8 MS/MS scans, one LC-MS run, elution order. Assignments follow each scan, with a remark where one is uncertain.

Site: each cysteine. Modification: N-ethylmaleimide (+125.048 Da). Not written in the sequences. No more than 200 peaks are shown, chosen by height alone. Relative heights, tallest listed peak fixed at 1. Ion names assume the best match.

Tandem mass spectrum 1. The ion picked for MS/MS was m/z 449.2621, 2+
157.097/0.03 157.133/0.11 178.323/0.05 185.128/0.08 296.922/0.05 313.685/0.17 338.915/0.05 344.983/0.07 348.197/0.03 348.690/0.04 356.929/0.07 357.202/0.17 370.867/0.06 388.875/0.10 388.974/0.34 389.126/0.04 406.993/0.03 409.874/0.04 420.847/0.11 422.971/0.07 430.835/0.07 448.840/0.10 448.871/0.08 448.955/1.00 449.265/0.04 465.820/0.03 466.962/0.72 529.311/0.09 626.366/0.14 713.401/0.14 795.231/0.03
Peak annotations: -
First choice: not identified

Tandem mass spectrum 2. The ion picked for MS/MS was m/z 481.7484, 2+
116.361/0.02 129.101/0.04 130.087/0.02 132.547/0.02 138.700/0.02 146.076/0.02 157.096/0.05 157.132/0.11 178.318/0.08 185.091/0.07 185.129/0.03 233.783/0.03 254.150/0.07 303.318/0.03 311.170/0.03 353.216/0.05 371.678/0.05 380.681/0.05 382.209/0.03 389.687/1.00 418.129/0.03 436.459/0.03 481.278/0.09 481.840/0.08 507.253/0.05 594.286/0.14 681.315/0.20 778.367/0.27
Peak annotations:
507.253 y5
594.286 y6
681.315 y7
778.367 y8
389.687 y8++
185.129 b2
380.681 y8-H2O++
157.132 a2
157.096 internal-PS-CO
185.091 internal-PS
First choice: ALPSSSSASR (confidence 85%)
Precursor mass error: -0.6 ppm | Explained intensity: 72% | Backbone bonds with an ion: 4 of 9 | Residues whose order the peaks leave open: A1-L2, S6-R10

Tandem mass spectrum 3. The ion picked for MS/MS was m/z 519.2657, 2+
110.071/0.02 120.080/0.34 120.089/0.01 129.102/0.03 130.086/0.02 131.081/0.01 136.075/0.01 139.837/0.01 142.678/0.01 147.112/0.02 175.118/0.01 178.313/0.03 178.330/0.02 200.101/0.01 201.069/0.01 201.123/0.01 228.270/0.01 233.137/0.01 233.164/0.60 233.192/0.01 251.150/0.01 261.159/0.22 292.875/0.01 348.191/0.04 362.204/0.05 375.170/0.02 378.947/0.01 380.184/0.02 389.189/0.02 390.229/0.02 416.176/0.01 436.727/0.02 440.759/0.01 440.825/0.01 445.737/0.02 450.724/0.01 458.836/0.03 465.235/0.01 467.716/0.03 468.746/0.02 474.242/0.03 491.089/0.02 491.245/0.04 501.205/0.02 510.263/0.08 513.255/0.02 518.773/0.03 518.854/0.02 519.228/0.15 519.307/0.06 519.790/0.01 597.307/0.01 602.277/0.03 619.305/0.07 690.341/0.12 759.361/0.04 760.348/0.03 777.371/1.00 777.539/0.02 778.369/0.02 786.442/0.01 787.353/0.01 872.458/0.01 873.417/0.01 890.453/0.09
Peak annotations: -
First choice: no peptide assigned

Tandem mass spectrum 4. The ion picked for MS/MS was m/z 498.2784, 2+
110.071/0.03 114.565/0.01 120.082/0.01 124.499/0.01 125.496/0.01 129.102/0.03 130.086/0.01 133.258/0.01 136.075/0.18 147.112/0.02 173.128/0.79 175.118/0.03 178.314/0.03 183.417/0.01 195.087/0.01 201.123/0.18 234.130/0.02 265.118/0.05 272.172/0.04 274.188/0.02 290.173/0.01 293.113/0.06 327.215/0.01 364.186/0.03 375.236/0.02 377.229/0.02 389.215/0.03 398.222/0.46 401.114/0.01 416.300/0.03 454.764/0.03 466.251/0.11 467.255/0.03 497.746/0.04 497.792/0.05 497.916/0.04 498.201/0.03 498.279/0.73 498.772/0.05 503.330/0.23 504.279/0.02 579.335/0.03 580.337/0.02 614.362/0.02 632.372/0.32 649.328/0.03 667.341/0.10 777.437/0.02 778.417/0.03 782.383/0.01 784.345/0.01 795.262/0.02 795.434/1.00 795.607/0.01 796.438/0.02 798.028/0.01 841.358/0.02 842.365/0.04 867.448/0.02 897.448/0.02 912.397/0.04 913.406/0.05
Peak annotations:
147.112 y1
416.300 y3
503.330 y4
632.372 y5
795.434 y6
398.222 y6++
454.764 y7++
201.123 b2
364.186 b3
129.102 y1-H2O
130.086 y1-NH3
614.362 y5-H2O
389.215 y6-H2O++
173.128 a2
498.279 precursor++
265.118 internal-YE-CO
293.113 internal-YE
136.075 Imm-Y
796.438 y6 isotope
First choice: SIYESIRK (confidence 95%)
Precursor mass error: -2.5 ppm | Explained intensity: 78% | Backbone bonds with an ion: 6 of 7 | Residues whose order the peaks leave open: I6-R7

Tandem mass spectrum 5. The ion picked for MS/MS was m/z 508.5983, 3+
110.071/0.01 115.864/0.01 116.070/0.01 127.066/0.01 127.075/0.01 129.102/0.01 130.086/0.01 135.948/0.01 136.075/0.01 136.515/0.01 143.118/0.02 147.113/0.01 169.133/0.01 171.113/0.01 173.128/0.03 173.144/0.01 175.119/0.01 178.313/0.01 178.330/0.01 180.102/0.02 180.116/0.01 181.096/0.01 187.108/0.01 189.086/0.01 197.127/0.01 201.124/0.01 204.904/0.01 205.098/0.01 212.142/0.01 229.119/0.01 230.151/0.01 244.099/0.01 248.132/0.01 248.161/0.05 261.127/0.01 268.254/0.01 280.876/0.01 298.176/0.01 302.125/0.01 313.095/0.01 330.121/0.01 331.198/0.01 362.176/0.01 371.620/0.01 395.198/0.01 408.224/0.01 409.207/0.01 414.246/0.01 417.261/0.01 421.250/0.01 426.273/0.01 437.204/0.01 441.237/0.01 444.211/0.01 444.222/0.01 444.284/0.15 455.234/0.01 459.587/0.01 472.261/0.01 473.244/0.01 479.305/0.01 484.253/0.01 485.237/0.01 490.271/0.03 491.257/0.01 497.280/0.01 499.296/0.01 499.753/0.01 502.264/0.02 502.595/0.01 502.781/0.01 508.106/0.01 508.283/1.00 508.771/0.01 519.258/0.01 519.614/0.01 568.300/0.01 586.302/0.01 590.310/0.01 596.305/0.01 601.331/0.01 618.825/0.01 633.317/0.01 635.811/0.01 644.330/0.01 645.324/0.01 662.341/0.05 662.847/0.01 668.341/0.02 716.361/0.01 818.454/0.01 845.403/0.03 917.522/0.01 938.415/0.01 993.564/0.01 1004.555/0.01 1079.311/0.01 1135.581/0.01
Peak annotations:
147.113 y1
818.454 y7
917.522 y8
1004.555 y9
502.781 y9++
568.300 y10++
618.825 y11++
662.341 y12++
201.124 b2
129.102 y1-H2O
130.086 y1-NH3
173.128 a2
662.847 y12++ isotope
First choice: SLSTMSVNSQSVRK (confidence 95%)
Precursor mass error: -2.8 ppm | Explained intensity: 9% | Backbone bonds with an ion: 7 of 13 | Residues whose order the peaks leave open: S1-L2, N8-R13

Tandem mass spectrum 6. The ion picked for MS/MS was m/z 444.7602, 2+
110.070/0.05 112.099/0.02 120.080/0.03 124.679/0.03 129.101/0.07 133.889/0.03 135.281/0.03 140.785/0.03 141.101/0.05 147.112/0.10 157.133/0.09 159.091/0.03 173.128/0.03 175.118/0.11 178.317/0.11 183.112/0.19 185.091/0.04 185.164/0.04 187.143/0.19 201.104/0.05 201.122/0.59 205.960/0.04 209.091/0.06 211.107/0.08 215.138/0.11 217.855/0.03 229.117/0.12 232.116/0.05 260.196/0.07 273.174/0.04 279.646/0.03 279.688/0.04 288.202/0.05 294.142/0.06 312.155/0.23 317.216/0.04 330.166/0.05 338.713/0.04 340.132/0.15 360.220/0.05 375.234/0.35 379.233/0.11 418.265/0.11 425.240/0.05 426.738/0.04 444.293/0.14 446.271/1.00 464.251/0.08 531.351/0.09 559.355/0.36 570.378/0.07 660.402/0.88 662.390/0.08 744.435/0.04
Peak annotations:
175.118 y1
288.202 y2
375.234 y3
559.355 y5
660.402 y6
229.117 b2
330.166 b3
211.107 b2-H2O
312.155 b3-H2O
425.240 b4-H2O
201.122 a2
187.143 internal-TL-CO
215.138 internal-TL
First choice: EVTLASLR (confidence 70%)

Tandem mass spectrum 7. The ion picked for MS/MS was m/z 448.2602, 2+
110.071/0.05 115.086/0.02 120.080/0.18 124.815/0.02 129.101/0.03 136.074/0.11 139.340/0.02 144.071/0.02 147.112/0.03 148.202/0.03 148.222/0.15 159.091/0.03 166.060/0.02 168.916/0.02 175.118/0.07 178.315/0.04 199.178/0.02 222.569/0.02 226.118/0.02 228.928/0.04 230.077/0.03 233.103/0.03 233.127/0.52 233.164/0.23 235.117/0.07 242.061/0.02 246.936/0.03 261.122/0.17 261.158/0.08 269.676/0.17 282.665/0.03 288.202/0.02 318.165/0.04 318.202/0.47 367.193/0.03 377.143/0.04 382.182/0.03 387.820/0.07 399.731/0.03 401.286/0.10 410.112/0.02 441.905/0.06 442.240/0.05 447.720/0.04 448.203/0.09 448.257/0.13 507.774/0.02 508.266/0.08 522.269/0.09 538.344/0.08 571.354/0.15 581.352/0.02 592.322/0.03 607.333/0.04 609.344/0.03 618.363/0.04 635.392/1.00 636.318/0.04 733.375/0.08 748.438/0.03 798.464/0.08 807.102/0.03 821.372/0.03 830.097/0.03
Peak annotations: -
First choice: unassigned

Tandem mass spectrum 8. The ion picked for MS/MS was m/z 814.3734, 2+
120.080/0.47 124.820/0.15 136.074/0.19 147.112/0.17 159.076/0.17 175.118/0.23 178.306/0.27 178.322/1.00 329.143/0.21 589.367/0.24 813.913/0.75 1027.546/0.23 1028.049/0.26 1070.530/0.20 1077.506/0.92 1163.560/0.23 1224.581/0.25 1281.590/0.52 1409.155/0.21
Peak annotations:
147.112 y1
1077.506 y9
1224.581 y10
1281.590 y11
159.076 b2
329.143 b4-H2O
120.080 Imm-F
First choice: TGSTGFGQAFCDAIK (confidence 90%)
Precursor mass error: -1.6 ppm | Explained intensity: 41% | Backbone bonds with an ion: 5 of 14 | Residues whose order the peaks leave open: T1-G2, S3-T4, G7-I14

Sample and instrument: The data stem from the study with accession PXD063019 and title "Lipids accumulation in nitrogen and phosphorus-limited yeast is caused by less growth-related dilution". The study's record names Yarrowia lipolytica and Rhodotorula toruloides. Experimental condition: strain: IFO0880; material: cells; method: label-free data-dependent acquisition, Orbitrap Fusion Lumos. Digestion of the proteins employed trypsin. Precursor fragmentation: HCD.